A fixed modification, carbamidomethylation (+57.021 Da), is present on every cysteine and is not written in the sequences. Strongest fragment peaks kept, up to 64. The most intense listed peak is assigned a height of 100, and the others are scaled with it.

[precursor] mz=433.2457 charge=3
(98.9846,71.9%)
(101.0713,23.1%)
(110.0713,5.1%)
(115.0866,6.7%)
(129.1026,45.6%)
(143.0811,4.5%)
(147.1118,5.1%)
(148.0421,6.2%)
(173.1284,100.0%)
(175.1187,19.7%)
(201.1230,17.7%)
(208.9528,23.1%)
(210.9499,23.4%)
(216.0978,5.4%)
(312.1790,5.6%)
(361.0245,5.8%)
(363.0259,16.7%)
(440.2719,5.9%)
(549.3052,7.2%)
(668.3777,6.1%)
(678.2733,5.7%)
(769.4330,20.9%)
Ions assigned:
- 175.1187: y(1) +R
- 312.1790: y(2) +H
- 440.2719: y(3) +K
- 668.3777: y(5) +DI
- 769.4330: y(6) +T
- 549.3052: y(10)++
- 201.1230: b(2) +TV
- 173.1284: a(2)
- 216.0978: internal GAS
- 110.0713: Imm-H
Peptide matches:
1. TVGASITDIKHR, 99%
Molecular formula: C55H96N18O18; Precursor error: +0.2 ppm; Matched intensity: 45%; Protein match: Multifunctional fusion protein (cysC, A0A0H3C9Q7); Position in protein: 359-370; Protein's organism: Caulobacter vibrioides; Stretches of unproven order: T1-V2, G3-I6, D8-I9

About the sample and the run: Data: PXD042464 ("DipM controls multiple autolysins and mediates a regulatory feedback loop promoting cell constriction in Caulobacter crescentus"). Species sampled: Caulobacter vibrioides. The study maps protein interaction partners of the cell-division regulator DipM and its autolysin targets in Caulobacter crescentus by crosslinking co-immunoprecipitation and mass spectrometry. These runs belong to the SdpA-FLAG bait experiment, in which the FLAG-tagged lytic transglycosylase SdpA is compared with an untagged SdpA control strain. Conditions of this sample: strain: NA1000 derivative; material: cells; extract: anti-FLAG co-immunoprecipitation after formaldehyde crosslinking. Protease used: trypsin. Instrument used: Q Exactive Plus. Fragmentation used: HCD.